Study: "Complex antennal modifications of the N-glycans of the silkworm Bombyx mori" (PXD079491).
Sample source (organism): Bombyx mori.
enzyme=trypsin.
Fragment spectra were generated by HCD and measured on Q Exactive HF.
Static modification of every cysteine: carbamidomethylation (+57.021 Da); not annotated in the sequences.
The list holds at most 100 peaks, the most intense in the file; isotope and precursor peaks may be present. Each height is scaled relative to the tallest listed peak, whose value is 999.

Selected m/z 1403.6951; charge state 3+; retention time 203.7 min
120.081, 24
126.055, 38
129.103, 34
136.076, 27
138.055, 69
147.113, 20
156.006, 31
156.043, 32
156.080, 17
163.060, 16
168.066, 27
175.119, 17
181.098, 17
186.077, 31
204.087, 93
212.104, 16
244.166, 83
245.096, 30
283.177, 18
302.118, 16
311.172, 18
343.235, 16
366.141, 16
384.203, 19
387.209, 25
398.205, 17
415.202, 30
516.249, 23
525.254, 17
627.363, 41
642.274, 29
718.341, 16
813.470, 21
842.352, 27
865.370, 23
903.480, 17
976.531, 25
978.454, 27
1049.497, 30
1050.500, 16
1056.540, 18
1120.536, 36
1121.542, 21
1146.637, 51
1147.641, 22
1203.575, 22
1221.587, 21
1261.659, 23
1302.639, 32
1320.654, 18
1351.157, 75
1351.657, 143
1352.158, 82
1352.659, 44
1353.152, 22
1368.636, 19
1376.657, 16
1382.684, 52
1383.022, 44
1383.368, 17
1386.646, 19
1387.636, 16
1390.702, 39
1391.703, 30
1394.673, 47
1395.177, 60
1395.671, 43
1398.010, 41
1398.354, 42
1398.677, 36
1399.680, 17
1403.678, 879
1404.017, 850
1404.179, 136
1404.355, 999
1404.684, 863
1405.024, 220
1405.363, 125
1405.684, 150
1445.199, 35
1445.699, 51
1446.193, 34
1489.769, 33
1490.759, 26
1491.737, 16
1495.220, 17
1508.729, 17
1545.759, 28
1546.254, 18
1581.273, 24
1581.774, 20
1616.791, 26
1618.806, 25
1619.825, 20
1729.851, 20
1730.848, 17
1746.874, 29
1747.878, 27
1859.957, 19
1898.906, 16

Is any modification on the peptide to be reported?
Yep: oxidation on M1.

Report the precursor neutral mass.
4208.063 Da, i.e. (m/z − 1.00728) × 3.

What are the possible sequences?
M(ox)PGITSFDLAATVTSPGGVSEDAEIQEVEDGLYSVHFVPK (confidence 98%)

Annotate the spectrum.
- imm F, 120.081
- y1-H2O, 129.103
- imm Y, 136.076
- y1, 147.113
- b2-CH4SO, 181.098
- int PGG, 212.104
- y2, 244.166
- b2, 245.096
- b3, 302.118
- int PGGV, 311.172
- y3, 343.235
- int VHF, 384.203
- a4, 387.209
- int PGGVS, 398.205
- b4, 415.202
- b5, 516.249
- y5, 627.363
- y7, 813.470
- b8, 865.370
- y8, 976.531
- b9, 978.454
- b10, 1049.497
- b10 isotope, 1050.500
- b11-CH4SO, 1056.540
- b11, 1120.536
- b11 isotope, 1121.542
- y10, 1146.637
- y10 isotope, 1147.641
- b12-H2O, 1203.575
- b12, 1221.587
- y11, 1261.659
- y24 2+, 1302.639
- b13, 1320.654
- y25 2+, 1351.157
- y25 2+ isotope, 1351.657
- y25 2+ 2nd isotope, 1352.158
- y25 2+ 3rd isotope, 1352.659
- y12, 1390.702
- y12 isotope, 1391.703
- y26 2+, 1394.673
- y26 2+ isotope, 1395.177
- y26 2+ 2nd isotope, 1395.671
- parent-NH3 3+, 1398.010
- parent-NH3 3+ isotope, 1398.354
- parent-NH3 3+ 2nd isotope, 1398.677
- parent 3+, 1403.678
- parent 3+ isotope, 1404.017
- parent 3+ 2nd isotope, 1404.355
- parent 3+ 3rd isotope, 1404.684
- y27 2+, 1445.199
- y27 2+ isotope, 1445.699
- y27 2+ 2nd isotope, 1446.193
- y13, 1489.769
- b15, 1508.729
- y14, 1618.806
- y15-NH3, 1729.851
- y15-NH3 isotope, 1730.848
- y15, 1746.874
- y15 isotope, 1747.878
- y16, 1859.957

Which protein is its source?
Filamin-A (A0A8R2R4G3), residues 446 to 485; the same sequence is also encoded elsewhere (other genes: 4).